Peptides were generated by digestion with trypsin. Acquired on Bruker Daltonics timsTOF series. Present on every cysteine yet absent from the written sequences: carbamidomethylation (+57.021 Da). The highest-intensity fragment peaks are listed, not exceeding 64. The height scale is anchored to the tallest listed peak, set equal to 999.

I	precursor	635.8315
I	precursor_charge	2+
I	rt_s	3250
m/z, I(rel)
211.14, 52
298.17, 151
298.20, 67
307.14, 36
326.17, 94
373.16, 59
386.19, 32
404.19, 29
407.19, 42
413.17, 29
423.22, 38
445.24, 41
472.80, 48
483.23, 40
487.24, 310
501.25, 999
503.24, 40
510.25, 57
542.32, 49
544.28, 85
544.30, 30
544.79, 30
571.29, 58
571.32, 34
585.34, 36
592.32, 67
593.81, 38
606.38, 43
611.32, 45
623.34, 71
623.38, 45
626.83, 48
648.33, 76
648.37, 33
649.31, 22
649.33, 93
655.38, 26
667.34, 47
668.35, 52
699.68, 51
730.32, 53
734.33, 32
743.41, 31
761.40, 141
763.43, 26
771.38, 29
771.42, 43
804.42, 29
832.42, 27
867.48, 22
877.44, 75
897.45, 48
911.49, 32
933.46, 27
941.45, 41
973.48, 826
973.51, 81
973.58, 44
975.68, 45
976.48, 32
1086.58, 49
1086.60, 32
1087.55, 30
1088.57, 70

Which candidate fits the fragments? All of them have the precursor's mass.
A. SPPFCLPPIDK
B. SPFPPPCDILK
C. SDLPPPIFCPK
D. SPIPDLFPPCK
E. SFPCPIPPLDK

Answer: D (SPIPDLFPPCK).

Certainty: 99%
Fragment assignments: 307.14: y2; 404.19: y3; 501.25: y4; 648.33: y5; 761.40: y6; 973.48: y8; 487.24: y8++; 1086.58: y9; 592.32: y10++; 298.17: b3; 510.25: b5; 623.34: b6; 386.19: y3-H2O; 626.83: precursor-H2O++; 326.17: internal IPD